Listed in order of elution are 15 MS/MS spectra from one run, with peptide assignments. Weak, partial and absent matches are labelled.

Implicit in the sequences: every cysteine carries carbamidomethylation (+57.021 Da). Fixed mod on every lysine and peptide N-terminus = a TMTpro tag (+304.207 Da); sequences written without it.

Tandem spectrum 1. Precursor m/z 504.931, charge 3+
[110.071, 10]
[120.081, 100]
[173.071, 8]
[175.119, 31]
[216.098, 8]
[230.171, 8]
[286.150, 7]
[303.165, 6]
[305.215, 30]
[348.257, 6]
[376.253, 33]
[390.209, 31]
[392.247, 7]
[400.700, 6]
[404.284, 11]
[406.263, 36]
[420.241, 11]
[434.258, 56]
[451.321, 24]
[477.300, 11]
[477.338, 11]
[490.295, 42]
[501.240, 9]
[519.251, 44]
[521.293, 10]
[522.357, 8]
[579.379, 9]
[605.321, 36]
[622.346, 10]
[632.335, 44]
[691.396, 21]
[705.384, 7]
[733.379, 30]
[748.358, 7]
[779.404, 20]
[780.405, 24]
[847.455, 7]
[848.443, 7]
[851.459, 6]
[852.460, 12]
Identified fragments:
120.08: imm F
175.12: y1
216.10: internal SQ
286.15: y2-NH3
305.22: intact tag
348.26: a1
376.25: b1
390.21: y3
490.30: b2
501.24: y4-H2O
519.25: y4
605.32: b3
632.34: y5
705.38: a4
733.38: b4
779.40: y6
780.41: y6 iso1
Candidate: ANDQFLESQR with an M+1 precursor (99%)

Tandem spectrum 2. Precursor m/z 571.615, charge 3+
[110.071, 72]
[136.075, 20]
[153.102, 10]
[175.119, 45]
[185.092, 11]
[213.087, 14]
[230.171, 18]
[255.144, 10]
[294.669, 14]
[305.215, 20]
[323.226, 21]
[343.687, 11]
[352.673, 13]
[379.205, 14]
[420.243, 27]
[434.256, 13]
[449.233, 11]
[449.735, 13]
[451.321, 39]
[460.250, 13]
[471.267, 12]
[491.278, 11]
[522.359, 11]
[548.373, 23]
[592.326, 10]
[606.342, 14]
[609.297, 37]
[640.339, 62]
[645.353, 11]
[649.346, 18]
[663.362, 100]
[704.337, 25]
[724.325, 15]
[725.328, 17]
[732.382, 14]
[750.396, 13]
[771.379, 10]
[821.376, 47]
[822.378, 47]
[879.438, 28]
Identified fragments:
136.08: imm Y
175.12: y1
255.14: y2-NH3
305.22: intact tag
420.24: b1
606.34: b3
609.30: y5
645.35: b4-H2O
663.36: b4
724.33: y6
725.33: y6 iso1
821.38: y7
822.38: y7 iso1
Candidate: DVSGPMPDSYSPR with an M+1 precursor (99%)

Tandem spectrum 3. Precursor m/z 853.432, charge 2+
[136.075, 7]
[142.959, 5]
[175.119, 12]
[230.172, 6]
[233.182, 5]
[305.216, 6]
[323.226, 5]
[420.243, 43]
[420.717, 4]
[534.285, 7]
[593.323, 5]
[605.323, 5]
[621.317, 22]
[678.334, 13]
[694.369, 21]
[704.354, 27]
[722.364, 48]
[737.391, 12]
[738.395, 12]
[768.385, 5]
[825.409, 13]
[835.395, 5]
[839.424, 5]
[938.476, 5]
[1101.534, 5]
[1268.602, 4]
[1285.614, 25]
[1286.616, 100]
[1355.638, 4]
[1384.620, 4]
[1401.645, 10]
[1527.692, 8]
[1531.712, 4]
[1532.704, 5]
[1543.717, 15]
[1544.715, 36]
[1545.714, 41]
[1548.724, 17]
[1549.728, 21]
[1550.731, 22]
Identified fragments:
136.08: imm Y
175.12: y1
305.22: intact tag
420.24: b1
605.32: b3
737.39: y7
738.40: y7 iso1
768.39: b4
839.42: b5
1268.60: y12-NH3
1285.61: y12
1286.62: y12 iso1
Candidate: N(+0.98)GQYAEASALYGR with an M+1 precursor (40%)

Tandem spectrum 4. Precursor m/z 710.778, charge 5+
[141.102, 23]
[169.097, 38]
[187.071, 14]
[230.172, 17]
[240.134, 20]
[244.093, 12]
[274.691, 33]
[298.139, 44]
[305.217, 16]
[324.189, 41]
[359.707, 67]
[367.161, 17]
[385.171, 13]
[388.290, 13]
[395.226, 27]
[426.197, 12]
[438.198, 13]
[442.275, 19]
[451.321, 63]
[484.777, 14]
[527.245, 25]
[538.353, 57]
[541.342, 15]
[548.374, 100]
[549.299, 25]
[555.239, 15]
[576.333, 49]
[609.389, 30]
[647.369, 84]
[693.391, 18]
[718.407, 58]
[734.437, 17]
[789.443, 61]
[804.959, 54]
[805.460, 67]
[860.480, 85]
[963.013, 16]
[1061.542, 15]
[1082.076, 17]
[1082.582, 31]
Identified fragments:
141.10: internal AP-CO
169.10: internal AP
187.07: internal GE
240.13: internal AAP
274.69: y2++
298.14: internal PAE
305.22: intact tag
385.17: internal PAES
426.20: internal PAAGE
451.32: y1
527.25: internal PAESAA
548.37: y2
555.24: internal PAAGEE
576.33: b3
647.37: b4
718.41: b5
734.44: y4
789.44: b6
804.96: y9++
805.46: y9++ iso1
860.48: b7
1082.08: y15++
1082.58: y15++ iso1
Candidate: AAEAAAAPAESAAPAAGEEPSKEEGEPK with an M+1 precursor (90%)

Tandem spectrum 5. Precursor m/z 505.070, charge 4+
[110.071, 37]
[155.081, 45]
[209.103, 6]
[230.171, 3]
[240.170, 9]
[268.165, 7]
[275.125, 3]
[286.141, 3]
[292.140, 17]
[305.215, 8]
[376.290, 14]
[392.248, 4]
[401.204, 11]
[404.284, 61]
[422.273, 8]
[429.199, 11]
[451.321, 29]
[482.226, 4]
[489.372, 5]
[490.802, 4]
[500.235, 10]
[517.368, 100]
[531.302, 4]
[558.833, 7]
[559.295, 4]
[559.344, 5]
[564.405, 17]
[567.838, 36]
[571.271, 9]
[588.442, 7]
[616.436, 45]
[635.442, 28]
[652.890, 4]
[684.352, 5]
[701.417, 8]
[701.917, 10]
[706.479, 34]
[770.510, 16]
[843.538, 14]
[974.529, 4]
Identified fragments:
110.07: imm H
155.08: internal PG
209.10: internal HA
268.17: internal PGI
275.13: internal HH
292.14: internal PGH
305.22: intact tag
376.29: a1
404.28: b1
422.27: y5++
429.20: internal PGHH
451.32: y1
489.37: a2
490.80: y6++
500.24: internal PGHHA
517.37: b2
559.30: internal PGIPGH
564.41: y2
567.84: y8++
571.27: internal PGHHAA
588.44: a3
616.44: b3
635.44: y3
652.89: y10++
701.42: y11++
701.92: y11++ iso1
706.48: y4
770.51: b5
843.54: y5
Candidate: VLVPGIPGHHAAIK (99%)

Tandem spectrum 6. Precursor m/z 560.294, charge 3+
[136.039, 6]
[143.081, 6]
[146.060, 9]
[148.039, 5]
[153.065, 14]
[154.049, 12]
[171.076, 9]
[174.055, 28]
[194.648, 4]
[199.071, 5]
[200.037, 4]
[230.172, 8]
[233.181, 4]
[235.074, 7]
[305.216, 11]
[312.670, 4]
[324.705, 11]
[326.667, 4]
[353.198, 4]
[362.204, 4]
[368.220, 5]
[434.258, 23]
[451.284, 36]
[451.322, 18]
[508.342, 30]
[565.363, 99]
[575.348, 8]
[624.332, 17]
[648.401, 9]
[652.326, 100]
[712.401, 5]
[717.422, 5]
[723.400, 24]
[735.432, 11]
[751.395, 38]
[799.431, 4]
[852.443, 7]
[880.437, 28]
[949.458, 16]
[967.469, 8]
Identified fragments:
235.07: internal SM(+15.99)
305.22: intact tag
434.26: b1
451.32: y1
508.34: y2
565.36: y3
624.33: a2
648.40: y4-CH4SO
652.33: b2
712.40: y4
723.40: a3
735.43: y5-CH4SO
751.40: b3
799.43: y5
852.44: a4
880.44: b4
949.46: b5-H2O
967.47: b5
Candidate: EW(+31.99)VESM(+15.99)GGK (90%)

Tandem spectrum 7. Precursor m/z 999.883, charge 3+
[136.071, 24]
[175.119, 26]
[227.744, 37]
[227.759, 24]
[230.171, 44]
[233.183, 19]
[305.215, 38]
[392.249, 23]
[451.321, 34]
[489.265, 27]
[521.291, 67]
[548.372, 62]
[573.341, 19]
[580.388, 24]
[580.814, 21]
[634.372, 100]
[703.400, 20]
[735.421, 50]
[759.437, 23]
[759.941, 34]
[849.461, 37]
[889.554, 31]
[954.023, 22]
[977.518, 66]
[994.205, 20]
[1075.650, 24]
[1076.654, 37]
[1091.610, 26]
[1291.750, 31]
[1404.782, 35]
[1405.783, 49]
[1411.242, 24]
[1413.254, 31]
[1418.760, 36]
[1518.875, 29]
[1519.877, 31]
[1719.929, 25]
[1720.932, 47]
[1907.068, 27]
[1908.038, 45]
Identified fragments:
305.22: intact tag
392.25: b1
451.32: y1
521.29: b2
548.37: y2
634.37: b3
735.42: b4
759.44: y12++
759.94: y12++ iso1
849.46: b5
889.55: y6
977.52: b6
1075.65: y8
1076.65: y8 iso1
1404.78: y11
1405.78: y11 iso1
1719.93: y14
1720.93: y14 iso1
Candidate: SEITNQLSVSDINSQSVGGARPK with an M+2 precursor (98%)

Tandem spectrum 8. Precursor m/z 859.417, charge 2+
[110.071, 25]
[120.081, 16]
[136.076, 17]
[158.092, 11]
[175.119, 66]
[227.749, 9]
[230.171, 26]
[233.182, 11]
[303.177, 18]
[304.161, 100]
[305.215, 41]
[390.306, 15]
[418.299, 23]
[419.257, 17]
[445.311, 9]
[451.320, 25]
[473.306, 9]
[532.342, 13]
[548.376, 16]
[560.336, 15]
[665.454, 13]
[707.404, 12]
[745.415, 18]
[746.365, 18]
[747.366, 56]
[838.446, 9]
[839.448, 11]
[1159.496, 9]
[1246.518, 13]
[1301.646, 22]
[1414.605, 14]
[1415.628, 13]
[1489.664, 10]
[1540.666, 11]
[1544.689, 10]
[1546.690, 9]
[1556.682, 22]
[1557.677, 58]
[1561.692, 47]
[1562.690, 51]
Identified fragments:
120.08: imm F
158.09: y1-NH3
175.12: y1
304.16: y2
305.22: intact tag
445.31: a2
473.31: b2
532.34: a3
560.34: b3
707.40: b4
838.45: b5
Candidate: PASFMTSICDER (99%)

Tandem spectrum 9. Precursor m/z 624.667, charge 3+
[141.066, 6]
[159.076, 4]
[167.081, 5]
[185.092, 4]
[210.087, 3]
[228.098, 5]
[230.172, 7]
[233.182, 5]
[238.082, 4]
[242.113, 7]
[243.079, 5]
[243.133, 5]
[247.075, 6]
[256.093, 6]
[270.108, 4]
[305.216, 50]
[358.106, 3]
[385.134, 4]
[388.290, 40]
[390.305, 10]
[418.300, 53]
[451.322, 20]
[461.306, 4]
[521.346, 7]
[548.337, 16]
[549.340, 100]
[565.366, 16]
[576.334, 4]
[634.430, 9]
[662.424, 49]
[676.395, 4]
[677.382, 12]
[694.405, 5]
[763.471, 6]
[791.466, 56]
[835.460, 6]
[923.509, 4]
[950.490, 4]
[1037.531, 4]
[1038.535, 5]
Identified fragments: none
Candidate: no reliable match

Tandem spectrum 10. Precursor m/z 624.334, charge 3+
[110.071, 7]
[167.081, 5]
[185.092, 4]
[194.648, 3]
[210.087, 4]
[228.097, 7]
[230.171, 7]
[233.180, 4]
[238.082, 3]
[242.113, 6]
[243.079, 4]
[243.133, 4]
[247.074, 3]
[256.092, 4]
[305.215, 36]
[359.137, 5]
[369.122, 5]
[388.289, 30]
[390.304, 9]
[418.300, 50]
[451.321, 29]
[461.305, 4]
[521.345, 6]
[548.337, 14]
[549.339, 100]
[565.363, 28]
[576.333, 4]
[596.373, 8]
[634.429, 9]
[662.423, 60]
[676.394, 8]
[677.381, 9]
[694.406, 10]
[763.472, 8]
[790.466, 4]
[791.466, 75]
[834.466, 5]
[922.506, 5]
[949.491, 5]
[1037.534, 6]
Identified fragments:
238.08: internal DGT(-18.01)-H2O
243.13: internal IE
247.07: internal MD
256.09: internal DGT(-18.01)
305.22: intact tag
390.30: a1
418.30: b1
451.32: y1
521.35: a2
548.34: y2-NH3
549.34: b2
565.36: y2
634.43: a3
662.42: b3
676.39: y3-H2O
677.38: y3-NH3
694.41: y3
763.47: a4
791.47: b4
834.47: y5
922.51: b5
949.49: y6
1037.53: b6
Candidate: LMIEMDGT(-18.01)ENK (85%)

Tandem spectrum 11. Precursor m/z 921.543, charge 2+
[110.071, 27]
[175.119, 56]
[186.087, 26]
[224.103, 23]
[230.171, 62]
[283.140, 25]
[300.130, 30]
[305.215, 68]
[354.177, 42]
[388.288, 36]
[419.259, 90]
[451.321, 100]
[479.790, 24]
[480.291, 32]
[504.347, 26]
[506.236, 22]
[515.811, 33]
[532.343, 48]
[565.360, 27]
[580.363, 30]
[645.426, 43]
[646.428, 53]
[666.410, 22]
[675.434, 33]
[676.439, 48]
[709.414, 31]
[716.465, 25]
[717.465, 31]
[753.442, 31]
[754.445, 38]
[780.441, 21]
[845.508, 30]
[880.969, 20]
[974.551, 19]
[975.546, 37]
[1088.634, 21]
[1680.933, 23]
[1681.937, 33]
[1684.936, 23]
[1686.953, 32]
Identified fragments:
305.22: intact tag
419.26: b1
451.32: y1
504.35: a2
532.34: b2
565.36: y2
645.43: b3
646.43: b3 iso1
666.41: y3
716.47: b4
717.47: b4 iso1
753.44: y4
754.45: y4 iso1
845.51: b5
974.55: b6
975.55: b6 iso1
Candidate: NILAEELSTNK with an M+2 precursor (99%)

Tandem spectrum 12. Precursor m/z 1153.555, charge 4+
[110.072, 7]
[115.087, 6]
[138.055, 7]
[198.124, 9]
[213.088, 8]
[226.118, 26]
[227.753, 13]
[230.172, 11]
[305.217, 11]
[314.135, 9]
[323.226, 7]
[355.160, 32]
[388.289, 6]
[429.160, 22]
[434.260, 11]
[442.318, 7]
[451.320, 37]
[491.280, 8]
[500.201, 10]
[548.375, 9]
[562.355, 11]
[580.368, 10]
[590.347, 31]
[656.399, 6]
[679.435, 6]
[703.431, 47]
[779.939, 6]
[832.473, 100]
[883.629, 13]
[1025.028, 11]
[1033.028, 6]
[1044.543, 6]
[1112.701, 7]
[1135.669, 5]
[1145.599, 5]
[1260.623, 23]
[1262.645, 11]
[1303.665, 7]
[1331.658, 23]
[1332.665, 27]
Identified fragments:
198.12: internal PQ-CO
213.09: internal PD
226.12: internal PQ
305.22: intact tag
314.14: internal PDT
355.16: internal PQE
429.16: internal PDTD
434.26: b1
442.32: y2++
451.32: y1
491.28: b2
500.20: internal PDTDA
562.36: a3
590.35: b3
656.40: y6++
703.43: b4
832.47: b5
883.63: y2
1044.54: b7
1112.70: y4
1145.60: b8
1260.62: b9
1303.67: a10
1331.66: b10
1332.67: b10 iso1
Candidate: EGVIEPDTDAPQEMGDENAEITEEM(+15.99)MDQANDKK with an M+3 precursor (30%) or EGVIEPDTDAPQEMGDENAEITEEMM(+15.99)DQANDKK with an M+3 precursor (30%) or EGVIEPDTDAPQEM(+15.99)GDENAEITEEMMDQANDKK with an M+3 precursor (25%)

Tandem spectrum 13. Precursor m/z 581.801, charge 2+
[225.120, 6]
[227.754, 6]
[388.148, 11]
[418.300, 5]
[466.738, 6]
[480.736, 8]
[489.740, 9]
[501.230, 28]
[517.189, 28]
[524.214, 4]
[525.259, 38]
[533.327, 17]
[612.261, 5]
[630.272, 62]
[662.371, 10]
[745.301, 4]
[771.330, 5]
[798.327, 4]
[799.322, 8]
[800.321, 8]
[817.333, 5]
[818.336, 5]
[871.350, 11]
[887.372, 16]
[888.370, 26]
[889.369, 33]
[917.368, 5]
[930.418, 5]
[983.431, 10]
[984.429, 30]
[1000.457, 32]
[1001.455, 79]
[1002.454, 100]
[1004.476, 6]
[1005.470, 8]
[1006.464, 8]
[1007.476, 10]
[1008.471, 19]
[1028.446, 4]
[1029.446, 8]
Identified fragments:
418.30: b1
501.23: y4
533.33: b2
612.26: y5-H2O
630.27: y5
662.37: b3
745.30: y6
Candidate: IDEFEAL, carrying a sodium ion in place of a proton (+21.982 Da) at an undetermined site (90%)

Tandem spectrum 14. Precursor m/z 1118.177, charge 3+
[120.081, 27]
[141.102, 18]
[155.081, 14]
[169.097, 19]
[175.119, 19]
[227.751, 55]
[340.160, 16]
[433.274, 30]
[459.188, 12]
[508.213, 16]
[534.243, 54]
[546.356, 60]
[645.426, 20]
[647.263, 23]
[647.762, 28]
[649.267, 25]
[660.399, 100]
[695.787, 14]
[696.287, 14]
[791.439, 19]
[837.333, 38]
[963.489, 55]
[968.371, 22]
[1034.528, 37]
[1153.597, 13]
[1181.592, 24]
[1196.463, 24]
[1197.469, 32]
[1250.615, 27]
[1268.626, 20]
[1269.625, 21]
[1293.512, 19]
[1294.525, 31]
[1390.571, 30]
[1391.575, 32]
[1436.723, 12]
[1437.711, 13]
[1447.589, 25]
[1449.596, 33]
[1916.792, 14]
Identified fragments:
120.08: imm F
141.10: internal PA-CO
155.08: internal GP
169.10: internal PA
175.12: y1
340.16: internal PAGN
433.27: b2
534.24: y4
546.36: b3
647.26: y11++
647.76: y11++ iso1
649.27: y5
660.40: b4
695.79: y12++
696.29: y12++ iso1
791.44: b5
837.33: y7
963.49: b7
968.37: y8
1034.53: b8
1153.60: a9
1181.59: b9
1196.46: y10
1197.47: y10 iso1
1250.62: b10-H2O
1268.63: b10
1269.63: b10 iso1
1293.51: y11
1294.53: y11 iso1
1390.57: y12
1391.58: y12 iso1
1436.72: b12
1447.59: y13
Candidate: GAINMGDAFSPAPAGNQGPPPMMGMN(+0.98)MNNR with an M+2 precursor (85%)

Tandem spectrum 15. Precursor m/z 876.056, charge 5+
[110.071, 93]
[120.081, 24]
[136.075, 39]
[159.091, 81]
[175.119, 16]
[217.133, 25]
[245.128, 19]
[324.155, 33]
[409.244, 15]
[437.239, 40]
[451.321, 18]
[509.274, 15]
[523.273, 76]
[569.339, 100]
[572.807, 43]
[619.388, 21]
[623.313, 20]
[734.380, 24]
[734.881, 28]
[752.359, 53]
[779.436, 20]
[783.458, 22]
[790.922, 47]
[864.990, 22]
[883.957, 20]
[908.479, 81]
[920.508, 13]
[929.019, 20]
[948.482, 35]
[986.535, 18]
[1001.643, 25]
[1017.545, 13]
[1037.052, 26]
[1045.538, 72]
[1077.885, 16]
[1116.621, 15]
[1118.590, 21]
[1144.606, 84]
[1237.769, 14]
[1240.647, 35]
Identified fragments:
110.07: imm H
120.08: imm F
136.08: imm Y
159.09: imm W
175.12: y1
217.13: internal PF-CO
245.13: internal PF
324.16: internal PPE
437.24: internal PPEL
523.27: b8++
569.34: y5
572.81: b9++
619.39: y8++
734.38: b12++
734.88: b12++ iso1
752.36: internal PPELWE
779.44: b6
783.46: y11++
790.92: b13++
864.99: y12++
883.96: b14++
908.48: b7
920.51: y13-NH3++
929.02: y13++
948.48: b15++
986.54: y14++
1001.64: y6
1017.55: a8
1037.05: y15++
1045.54: b8
1077.89: y24+++
1118.59: y16++
1144.61: b9
1237.77: y8
1240.65: y18++
Candidate: AAFGGAEHVPPELWEPFYTDQYAQEHVKPPVTR with an M+1 precursor (99%)

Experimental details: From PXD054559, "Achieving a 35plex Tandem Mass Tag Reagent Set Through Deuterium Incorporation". Sampled organism(s): Homo sapiens. Sample details: material: cells. The protease here was trypsin. Fragmentation was done with HCD.